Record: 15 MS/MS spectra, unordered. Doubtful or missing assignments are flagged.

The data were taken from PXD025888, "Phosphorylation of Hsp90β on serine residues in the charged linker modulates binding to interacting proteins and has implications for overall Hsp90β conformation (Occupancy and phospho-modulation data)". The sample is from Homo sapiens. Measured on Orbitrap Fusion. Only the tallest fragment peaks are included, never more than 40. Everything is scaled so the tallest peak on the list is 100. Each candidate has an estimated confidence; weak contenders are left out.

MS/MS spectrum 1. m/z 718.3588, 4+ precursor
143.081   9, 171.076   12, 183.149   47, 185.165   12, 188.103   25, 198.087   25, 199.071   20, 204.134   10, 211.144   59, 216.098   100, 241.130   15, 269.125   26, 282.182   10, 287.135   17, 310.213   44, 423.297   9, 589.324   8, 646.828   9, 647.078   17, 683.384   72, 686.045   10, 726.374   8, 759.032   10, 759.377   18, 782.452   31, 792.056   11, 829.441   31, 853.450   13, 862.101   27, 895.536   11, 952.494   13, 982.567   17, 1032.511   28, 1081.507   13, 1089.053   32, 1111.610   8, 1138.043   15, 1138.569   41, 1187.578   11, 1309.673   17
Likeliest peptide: NTAPLVIC(+57.02)SELHKS(+79.97)EESIVPRPEGK (prob. 0.70); alternatively NTAPLVIC(+57.02)S(+79.97)ELHKSEESIVPRPEGK (prob. 0.30)
Positional isomers that this scan does not fully resolve.
Neutral mass: 2869.406 Da
Peak identities (first sequence): b2 at 216.098, y6 at 683.384, int. PL at 211.144, int. PL-CO at 183.149, int. PLV at 310.213, y19-H3PO4(2+) at 1089.053, y7 at 782.452, y18-H3PO4(2+) at 1032.511, y22(3+) at 862.101, b3-H2O at 269.125, a2 at 188.103, b2-H2O at 198.087, b2-NH3 at 199.071, y13-H2O(2+) at 759.377, y12-H3PO4 at 1309.673, y9 at 982.567, y22(4+)+i at 647.078, b3 at 287.135, y19(2+) at 1138.043, y18(2+) at 1081.507, y17-H3PO4(2+) at 952.494, y8 at 895.536, y20(2+) at 1187.578, y20(3+) at 792.056, y2 at 204.134, y19(3+) at 759.032, int. APL at 282.182, y22(4+) at 646.828, int. PLVI at 423.297, y10 at 1111.610

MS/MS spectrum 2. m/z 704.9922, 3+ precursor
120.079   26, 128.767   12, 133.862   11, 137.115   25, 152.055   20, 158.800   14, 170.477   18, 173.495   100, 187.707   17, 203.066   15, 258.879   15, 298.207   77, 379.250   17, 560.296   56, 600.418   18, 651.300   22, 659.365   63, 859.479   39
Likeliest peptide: unassigned
Neutral mass: 2111.955 Da

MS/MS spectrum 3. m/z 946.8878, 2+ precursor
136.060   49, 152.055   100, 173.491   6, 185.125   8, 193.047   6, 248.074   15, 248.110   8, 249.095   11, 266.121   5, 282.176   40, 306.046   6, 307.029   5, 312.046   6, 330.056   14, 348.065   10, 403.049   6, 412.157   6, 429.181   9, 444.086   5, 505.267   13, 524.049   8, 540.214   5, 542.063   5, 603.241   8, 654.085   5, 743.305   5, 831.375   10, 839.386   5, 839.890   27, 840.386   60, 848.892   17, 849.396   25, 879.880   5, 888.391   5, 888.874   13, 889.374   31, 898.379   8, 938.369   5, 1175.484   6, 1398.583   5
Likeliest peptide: not identified
Neutral mass: 1891.761 Da

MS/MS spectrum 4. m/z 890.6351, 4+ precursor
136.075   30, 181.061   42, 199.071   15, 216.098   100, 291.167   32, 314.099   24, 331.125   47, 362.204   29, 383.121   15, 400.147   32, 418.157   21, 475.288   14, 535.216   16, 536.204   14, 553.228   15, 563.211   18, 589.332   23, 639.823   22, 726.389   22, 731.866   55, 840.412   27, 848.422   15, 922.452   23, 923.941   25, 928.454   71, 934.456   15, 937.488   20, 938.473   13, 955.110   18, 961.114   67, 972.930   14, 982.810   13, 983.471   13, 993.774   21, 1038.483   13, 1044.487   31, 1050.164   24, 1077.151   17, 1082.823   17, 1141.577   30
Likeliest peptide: no peptide assigned
Neutral mass: 3558.511 Da

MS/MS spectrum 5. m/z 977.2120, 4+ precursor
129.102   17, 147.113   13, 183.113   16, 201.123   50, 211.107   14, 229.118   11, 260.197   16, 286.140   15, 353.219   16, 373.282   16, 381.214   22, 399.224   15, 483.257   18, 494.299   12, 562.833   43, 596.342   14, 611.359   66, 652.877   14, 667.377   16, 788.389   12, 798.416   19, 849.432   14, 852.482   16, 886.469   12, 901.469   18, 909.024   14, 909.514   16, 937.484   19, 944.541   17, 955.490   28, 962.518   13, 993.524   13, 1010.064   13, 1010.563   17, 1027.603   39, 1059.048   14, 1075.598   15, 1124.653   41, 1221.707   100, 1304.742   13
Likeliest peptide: no reliable match
Neutral mass: 3904.819 Da

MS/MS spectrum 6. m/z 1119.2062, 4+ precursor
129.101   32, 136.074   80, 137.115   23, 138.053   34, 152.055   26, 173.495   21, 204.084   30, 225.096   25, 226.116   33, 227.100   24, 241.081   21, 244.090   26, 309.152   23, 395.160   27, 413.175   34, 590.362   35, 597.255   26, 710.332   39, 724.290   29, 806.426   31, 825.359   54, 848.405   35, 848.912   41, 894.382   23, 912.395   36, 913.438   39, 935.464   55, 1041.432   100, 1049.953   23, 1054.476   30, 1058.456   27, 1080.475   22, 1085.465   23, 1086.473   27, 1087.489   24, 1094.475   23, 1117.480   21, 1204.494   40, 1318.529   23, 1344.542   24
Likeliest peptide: unassigned
Neutral mass: 4472.796 Da

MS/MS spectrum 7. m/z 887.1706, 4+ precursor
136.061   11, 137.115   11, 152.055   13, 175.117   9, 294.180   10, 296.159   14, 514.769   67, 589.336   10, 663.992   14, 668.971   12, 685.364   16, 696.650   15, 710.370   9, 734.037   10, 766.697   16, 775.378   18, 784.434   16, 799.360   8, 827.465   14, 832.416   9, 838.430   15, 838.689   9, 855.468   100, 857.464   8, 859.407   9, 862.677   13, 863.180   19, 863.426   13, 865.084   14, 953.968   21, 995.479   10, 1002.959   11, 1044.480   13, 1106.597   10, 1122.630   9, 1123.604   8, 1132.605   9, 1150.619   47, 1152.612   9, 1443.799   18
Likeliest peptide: unidentified
Neutral mass: 3544.653 Da

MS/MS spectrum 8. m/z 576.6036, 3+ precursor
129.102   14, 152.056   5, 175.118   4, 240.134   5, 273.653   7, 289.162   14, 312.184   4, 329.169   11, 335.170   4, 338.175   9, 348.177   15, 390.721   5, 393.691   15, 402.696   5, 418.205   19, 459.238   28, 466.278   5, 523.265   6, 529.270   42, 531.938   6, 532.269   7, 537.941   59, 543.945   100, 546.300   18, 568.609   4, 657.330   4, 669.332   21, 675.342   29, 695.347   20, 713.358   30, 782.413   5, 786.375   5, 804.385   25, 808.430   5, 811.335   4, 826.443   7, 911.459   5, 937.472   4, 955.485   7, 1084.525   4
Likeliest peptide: RLAS(+79.97)TSDIEEKENR (prob. 0.50); alternatively RLASTS(+79.97)DIEEKENR (prob. 0.35); alternatively RLAST(+79.97)SDIEEKENR (prob. 0.15)
Positional isomers that this scan does not fully resolve.
Neutral mass: 1726.789 Da
Peak identities (first sequence): precursor-H3PO4(3+) at 543.945, y4-NH3 at 529.270, b7-H3PO4 at 713.358, y5 at 675.342, y7(2+) at 459.238, y6 at 804.385, y3 at 418.205, y4 at 546.300, y6-H2O(2+) at 393.691, y2 at 289.162, y5-H2O(2+) at 329.169, y5(2+) at 338.175, b8-H3PO4 at 826.443, b9-H3PO4 at 955.485, y4(2+) at 273.653, y6(2+) at 402.696, b7 at 811.335, b10-H3PO4 at 1084.525, y1 at 175.118, y5-H2O at 657.330

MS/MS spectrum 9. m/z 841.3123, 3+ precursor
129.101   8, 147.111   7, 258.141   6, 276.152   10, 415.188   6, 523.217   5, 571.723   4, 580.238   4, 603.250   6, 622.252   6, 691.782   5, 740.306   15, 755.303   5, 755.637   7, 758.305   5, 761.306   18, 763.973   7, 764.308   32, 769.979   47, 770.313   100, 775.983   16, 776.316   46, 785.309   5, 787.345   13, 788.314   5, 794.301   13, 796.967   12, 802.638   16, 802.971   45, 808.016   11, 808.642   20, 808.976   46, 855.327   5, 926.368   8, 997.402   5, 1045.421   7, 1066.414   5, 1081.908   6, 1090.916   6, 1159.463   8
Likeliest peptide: REEKEDEENTS(+79.97)AADHS(+79.97)EEEK (prob. 0.80); alternatively REEKEDEENT(+79.97)SAADHS(+79.97)EEEK (prob. 0.15)
Positional isomers that this scan does not fully resolve.
Neutral mass: 2520.915 Da
Peak identities (first sequence): b6-NH3 at 770.313, precursor-H3PO4(3+)+i at 808.976, precursor-H3PO4(3+) at 808.642, y6-H3PO4 at 740.306, b6 at 787.345, y2 at 276.152, b9 at 1159.463, y8-H3PO4 at 926.368, y1-H2O at 129.101, y1 at 147.111, b8 at 1045.421, y2-H2O at 258.141, b10-NH3(2+) at 622.252, b3 at 415.188, y5-H3PO4 at 603.250, y7-H3PO4 at 855.327, b13(2+) at 785.309, b8(2+) at 523.217, y9-H3PO4 at 997.402, b9(2+) at 580.238, b9-NH3(2+) at 571.723

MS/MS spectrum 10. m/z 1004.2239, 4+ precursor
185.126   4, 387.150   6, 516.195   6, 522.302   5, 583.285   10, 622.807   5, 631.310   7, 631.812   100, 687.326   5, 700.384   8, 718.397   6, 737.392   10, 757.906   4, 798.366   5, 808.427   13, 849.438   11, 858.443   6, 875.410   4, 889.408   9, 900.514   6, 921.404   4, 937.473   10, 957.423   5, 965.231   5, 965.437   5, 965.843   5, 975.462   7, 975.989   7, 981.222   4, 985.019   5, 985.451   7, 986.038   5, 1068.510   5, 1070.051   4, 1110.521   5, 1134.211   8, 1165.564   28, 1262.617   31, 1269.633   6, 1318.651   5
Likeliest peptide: unknown
Neutral mass: 4012.866 Da

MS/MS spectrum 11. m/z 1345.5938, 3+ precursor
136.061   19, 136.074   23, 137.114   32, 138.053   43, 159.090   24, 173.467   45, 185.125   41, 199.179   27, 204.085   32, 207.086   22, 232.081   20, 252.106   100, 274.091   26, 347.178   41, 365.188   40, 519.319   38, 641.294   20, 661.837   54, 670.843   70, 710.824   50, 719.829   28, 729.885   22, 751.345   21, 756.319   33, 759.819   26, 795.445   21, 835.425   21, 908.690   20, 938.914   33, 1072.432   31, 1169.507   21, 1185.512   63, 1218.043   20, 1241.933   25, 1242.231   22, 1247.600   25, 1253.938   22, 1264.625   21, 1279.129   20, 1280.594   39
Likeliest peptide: unidentified
Neutral mass: 4033.760 Da

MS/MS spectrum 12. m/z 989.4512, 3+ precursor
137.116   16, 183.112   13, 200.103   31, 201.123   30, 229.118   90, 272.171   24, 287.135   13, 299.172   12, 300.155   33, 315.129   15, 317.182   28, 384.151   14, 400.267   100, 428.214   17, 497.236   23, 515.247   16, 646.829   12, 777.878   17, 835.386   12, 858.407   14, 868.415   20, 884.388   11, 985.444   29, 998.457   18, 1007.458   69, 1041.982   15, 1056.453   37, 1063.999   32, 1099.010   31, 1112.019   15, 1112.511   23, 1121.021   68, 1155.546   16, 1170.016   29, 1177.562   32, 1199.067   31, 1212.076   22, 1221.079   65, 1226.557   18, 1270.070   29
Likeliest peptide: unknown
Neutral mass: 2965.332 Da

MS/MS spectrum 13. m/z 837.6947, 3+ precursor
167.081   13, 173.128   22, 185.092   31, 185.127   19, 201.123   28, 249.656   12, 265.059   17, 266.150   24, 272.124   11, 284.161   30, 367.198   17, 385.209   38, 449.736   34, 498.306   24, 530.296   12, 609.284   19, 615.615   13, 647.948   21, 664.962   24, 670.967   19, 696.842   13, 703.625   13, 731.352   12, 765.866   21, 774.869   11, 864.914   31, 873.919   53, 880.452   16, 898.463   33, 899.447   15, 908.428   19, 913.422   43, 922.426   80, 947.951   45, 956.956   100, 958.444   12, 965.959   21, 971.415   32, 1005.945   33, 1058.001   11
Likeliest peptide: LSTTPS(+79.97)PTSS(+79.97)LHEDGVEDFR(+10.01)R(+10.01) (prob. 0.35); alternatively LSTT(+79.97)PSPTSS(+79.97)LHEDGVEDFR(+10.01)R(+10.01) (prob. 0.25); alternatively LST(+79.97)TPSPTSS(+79.97)LHEDGVEDFR(+10.01)R(+10.01) (prob. 0.15); alternatively anything else (prob. 0.25)
Positional isomers that this scan does not fully resolve.
Neutral mass: 2510.062 Da
Peak identities (first sequence): y15-H3PO4(2+) at 873.919, b4-H2O at 385.209, y7(2+) at 449.736, y7 at 898.463, y17-H3PO4(2+) at 1005.945, b3-H2O at 284.161, b2 at 201.123, y3 at 498.306, a2 at 173.128, y1 at 185.127, y7-H2O at 880.452, y11(2+) at 696.842, y3(2+) at 249.656, y12-H3PO4(2+) at 731.352, int. DGV at 272.124, y13-H3PO4(2+) at 774.869

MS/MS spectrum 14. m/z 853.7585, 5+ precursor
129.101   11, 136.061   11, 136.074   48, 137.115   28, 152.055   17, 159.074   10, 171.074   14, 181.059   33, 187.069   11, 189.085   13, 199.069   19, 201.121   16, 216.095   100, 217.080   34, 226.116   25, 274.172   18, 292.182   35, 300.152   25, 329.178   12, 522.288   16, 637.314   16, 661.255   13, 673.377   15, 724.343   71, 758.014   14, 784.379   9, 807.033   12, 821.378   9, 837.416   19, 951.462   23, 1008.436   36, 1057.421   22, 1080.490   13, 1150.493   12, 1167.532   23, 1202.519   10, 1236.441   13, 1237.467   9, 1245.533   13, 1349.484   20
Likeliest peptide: unassigned
Neutral mass: 4263.756 Da

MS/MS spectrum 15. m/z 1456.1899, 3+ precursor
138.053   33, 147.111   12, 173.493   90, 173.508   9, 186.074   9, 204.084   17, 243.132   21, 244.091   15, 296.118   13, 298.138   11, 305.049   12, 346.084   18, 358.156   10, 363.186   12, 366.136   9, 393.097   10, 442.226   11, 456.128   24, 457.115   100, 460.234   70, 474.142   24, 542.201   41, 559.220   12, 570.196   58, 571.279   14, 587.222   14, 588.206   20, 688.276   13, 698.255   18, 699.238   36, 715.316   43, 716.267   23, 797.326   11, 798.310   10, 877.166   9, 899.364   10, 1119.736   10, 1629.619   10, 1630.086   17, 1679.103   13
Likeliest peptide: unidentified
Neutral mass: 4365.548 Da